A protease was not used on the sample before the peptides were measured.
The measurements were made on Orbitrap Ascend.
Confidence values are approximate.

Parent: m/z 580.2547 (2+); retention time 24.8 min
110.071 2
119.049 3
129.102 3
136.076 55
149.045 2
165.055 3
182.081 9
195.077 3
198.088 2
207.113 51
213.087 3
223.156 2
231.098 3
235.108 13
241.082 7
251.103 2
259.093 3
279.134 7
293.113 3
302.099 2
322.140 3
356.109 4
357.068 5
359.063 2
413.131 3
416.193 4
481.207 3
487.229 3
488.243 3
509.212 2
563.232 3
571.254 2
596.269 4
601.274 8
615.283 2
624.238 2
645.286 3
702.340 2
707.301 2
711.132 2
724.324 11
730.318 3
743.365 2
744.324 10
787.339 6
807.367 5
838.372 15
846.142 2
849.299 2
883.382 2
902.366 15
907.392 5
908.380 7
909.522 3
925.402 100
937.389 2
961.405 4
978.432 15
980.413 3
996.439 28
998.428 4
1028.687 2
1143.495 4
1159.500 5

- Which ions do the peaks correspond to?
  imm(Y) (136.08), y1 (182.08), a2 (207.11), b2 (235.11), y2-H2O (293.11), b3 (322.14), b7-H2O++ (416.19), b8-NH3++ (481.21), prec-H2O++ (571.25), y4 (596.27), y5-NH3 (707.30), y5 (724.32), y6 (838.37), y7-H2O (907.39), y7-NH3 (908.38), y7 (925.40), b8-NH3 (961.41), b8 (978.43), y8 (996.44), prec (1159.50)

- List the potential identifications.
  YASNQREEY
Confidence in the match: 99%
Likely interfering peptide: EEDGENAHPY/2 at m/z 580.73, with b2 (259.09), y2 (279.13), y4 (487.23), y5 (601.27), y6 (730.32), y7 (787.34), y8 (902.37)